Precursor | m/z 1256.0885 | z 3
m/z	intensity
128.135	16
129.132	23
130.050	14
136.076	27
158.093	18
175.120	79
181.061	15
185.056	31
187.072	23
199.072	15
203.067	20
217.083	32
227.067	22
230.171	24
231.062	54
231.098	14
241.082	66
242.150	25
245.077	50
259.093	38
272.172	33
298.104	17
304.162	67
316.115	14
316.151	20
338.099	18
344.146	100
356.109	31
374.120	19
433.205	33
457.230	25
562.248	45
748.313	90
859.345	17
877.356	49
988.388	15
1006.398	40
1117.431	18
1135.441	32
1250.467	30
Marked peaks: nothing assigned
Candidates, best first: unknown
Precursor neutral mass: 3765.244 Da

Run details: Organism: Mus musculus. Sample details: strain: C57BL/6J; material: pancreatic islets.